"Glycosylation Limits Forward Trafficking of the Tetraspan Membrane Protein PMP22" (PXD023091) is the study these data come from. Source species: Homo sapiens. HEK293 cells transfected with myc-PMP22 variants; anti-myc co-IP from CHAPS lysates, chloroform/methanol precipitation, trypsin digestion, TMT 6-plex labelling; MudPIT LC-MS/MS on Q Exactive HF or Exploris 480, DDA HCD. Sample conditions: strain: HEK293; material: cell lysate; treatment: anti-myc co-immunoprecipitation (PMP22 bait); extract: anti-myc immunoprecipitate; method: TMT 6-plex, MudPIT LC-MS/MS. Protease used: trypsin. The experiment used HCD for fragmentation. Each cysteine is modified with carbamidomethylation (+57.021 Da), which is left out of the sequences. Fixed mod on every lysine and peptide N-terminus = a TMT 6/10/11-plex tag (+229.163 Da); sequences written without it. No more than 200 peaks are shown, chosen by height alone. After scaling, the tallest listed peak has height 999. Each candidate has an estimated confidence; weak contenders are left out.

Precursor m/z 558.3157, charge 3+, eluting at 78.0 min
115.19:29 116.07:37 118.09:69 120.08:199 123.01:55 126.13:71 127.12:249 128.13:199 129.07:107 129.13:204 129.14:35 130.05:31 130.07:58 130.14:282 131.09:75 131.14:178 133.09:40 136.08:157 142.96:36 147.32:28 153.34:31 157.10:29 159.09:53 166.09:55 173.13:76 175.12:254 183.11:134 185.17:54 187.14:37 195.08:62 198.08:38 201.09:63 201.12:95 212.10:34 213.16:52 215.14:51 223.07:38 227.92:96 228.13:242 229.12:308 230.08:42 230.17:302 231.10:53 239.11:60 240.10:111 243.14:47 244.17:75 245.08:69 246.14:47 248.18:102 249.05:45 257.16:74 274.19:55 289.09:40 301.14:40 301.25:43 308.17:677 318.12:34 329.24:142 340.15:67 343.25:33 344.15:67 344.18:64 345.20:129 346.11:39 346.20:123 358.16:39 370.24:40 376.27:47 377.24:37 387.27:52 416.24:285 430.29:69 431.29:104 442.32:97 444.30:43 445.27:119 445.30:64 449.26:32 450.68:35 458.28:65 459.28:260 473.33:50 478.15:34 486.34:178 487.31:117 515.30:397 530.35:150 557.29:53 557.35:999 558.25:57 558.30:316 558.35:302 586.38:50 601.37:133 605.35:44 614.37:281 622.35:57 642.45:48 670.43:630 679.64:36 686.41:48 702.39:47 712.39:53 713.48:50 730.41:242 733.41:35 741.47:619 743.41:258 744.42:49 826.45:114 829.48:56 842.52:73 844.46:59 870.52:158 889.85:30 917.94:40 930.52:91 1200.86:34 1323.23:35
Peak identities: 175.12 y1+, 274.19 y2+, 387.27 y3+, 486.34 y4+, 601.37 y5+, 730.41 y6+, 829.48 y7+, 930.52 y8+, 416.24 b2+, 515.30 b3+, 614.37 b4+, 743.41 b5+, 844.46 b6+, 257.16 y2-NH3+, 370.24 y3-NH3+, 712.39 y6-H2O+, 826.45 b6-H2O+, 487.31 a3+, 586.38 a4+, 344.15 internal VED, 230.17 whole tag, 126.13 reporter, 127.12 reporter, 128.13 reporter, 129.13 reporter, 129.14 reporter, 130.14 reporter, 131.14 reporter, 744.42 b5+ M+1
Peptide: GEVVETVEDVIVR
Confidence: 99%
Not ruled out: none found
Chemical formula: C70[13C]4H126N17[15N]O25
Precursor error: +0.4 ppm
Bonds covered: 11 of 12